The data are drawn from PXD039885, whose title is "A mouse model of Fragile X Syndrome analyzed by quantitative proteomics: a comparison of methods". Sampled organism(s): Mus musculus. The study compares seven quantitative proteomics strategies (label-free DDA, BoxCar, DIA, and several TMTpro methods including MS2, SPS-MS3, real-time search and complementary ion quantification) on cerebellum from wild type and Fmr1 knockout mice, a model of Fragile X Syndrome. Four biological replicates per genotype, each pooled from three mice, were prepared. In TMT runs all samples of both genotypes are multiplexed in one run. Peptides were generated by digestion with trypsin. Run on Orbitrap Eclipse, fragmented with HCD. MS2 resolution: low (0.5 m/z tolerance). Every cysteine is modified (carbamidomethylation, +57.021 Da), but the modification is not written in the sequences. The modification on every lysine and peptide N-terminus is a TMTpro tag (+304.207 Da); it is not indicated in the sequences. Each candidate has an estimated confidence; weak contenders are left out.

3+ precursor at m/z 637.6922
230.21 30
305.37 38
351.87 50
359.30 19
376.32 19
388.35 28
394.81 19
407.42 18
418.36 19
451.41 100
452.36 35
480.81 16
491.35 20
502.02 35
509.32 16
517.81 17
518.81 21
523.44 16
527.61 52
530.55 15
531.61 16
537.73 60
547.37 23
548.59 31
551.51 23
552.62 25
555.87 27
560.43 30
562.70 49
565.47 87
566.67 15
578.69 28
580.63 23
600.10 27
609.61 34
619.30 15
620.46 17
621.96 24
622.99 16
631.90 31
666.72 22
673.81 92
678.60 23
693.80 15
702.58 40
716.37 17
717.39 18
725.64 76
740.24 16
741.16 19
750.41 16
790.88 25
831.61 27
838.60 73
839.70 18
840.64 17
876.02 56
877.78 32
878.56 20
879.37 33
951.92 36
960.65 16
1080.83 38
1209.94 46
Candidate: WSFLLEEHNK - very high, 99%
Modifications: only the fixed ones
Precursor error: +0.0 ppm
Backbone bonds with an ion: 9 of 9
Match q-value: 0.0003
Protein match: SWI/SNF-related matrix-associated actin-dependent regulator of chromatin subfamily A-like protein 1 (Smarcal1, Q8BJL0)
Protein positions: 331-340
Species: Mus musculus
Order not fixed by the main ion series: none
Assignments: 451.41 [y1] | 673.81 [b8²⁺] | 565.47 [y2] | 725.64 [b3] | 838.60 [b4] | 537.73 [y6²⁺] | 351.87 [y3²⁺] | 1209.94 [b7] | 702.58 [y3] | 1080.83 [b6] | 951.92 [b5] | 452.36 [y1 isotope] | 631.90 [prec-H2O³⁺] | 560.43 [b2-H2O] | 578.69 [b2] | 831.61 [y4] | 491.35 [b1] | 839.70 [b4 isotope] | 960.65 [y5] | 480.81 [y5²⁺] | 566.67 [y2 isotope]